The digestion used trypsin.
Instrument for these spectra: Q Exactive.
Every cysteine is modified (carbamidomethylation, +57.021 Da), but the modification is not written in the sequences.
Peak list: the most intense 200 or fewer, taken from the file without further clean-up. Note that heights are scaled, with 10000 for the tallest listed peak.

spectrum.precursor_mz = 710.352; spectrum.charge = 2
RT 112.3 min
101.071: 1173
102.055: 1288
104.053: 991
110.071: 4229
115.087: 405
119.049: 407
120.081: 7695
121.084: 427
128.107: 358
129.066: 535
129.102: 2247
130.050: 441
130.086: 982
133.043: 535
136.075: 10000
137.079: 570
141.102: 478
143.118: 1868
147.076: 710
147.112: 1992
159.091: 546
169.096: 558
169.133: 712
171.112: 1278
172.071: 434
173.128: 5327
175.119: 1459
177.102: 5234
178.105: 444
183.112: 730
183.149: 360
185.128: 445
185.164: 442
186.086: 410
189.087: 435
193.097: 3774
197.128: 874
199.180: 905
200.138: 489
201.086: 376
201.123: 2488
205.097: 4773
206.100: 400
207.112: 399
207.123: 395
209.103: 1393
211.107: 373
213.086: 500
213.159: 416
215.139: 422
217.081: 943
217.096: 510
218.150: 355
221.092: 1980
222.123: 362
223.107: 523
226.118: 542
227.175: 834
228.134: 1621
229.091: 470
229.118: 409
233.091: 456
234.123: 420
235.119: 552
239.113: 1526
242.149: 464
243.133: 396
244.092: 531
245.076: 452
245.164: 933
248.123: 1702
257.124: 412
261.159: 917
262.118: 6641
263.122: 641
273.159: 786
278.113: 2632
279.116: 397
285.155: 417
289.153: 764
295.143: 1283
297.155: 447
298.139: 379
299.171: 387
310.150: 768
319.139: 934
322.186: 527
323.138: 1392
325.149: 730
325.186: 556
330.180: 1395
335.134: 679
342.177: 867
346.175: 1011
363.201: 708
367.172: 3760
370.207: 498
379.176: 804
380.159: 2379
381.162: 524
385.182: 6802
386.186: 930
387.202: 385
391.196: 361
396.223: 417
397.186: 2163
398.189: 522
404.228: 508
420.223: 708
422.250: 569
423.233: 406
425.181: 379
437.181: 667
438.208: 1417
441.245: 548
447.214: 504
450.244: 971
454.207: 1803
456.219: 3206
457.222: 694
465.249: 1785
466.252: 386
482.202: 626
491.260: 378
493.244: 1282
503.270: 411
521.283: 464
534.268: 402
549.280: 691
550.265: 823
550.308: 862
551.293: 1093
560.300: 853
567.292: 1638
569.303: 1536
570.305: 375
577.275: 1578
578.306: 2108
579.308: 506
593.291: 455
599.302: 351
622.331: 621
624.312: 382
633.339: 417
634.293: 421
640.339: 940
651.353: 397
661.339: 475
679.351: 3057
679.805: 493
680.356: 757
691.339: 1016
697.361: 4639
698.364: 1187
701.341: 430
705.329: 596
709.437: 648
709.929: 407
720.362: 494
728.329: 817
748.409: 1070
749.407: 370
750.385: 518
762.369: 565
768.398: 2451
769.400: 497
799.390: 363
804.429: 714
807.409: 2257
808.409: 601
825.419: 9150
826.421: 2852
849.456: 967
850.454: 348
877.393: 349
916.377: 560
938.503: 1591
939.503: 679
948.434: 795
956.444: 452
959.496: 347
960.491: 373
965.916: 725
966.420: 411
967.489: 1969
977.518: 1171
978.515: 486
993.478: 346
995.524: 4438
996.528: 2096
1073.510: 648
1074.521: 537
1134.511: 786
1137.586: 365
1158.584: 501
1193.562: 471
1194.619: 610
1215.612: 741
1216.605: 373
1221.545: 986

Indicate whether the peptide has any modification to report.
None to report.

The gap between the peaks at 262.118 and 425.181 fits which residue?
With a residue mass of 163.063, tyrosine (Y) matches the gap of 163.063.

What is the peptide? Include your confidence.
1) GFGYGLGAGALAHTQ | near certain

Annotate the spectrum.
147.076 is y1 | 248.123 is y2 | 385.182 is y3 | 456.219 is y4 | 569.303 is y5 | 640.339 is y6 | 697.361 is y7 | 768.398 is y8 | 825.419 is y9 | 938.503 is y10 | 995.524 is y11 | 1158.584 is y12 | 1215.612 is y13 | 205.097 is b2 | 262.118 is b3 | 425.181 is b4 | 482.202 is b5 | 129.066 is y1-18 | 130.050 is y1-17 | 367.172 is y3-18 | 438.208 is y4-18 | 551.293 is y5-18 | 622.331 is y6-18 | 679.351 is y7-18 | 750.385 is y8-18 | 807.409 is y9-18 | 977.518 is y11-18 | 599.302 is y13-18(2+) | 577.275 is b6-18 | 634.293 is b7-18 | 705.329 is b8-18 | 177.102 is a2 | 234.123 is a3 | 397.186 is a4 | 454.207 is a5 | 701.341 is parent-18(2+) | 143.118 is int GL-28 | 171.112 is int GL | 185.128 is int AL | 186.086 is int GAG | 193.097 is int GY-28 | 209.103 is int AH | 221.092 is int GY | 228.134 is int GLG | 239.113 is int HT | 242.149 is int LGA | 257.124 is int GAGA | 278.113 is int GYG | 299.171 is int GLGA | 310.150 is int AHT | 322.186 is int LAH | 391.196 is int GYGL | 423.233 is int LAHT | 101.071 is imm(Q) | 110.071 is imm(H) | 120.081 is imm(F) | 136.075 is imm(Y) | 121.084 is imm(F) iso1 | 137.079 is imm(Y) iso1 | 178.105 is a2 iso1 | 206.100 is b2 iso1 | 263.122 is b3 iso1 | 279.116 is int GYG iso1 | 386.186 is y3 iso1 | 398.189 is a4 iso1 | 457.222 is y4 iso1 | 570.305 is y5 iso1 | 680.356 is y7-18 iso1 | 698.364 is y7 iso1 | 769.400 is y8 iso1 | 808.409 is y9-18 iso1 | 826.421 is y9 iso1 | 939.503 is y10 iso1 | 978.515 is y11-18 iso1 | 996.528 is y11 iso1 | 1216.605 is y13 iso1

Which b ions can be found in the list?
b2, b3, b4 and b5.

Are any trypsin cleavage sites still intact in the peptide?
Missed sites: 0.

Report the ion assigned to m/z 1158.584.
m/z 1158.584: y12, the last 12 residues (YGLGAGALAHTQ), charge 1+.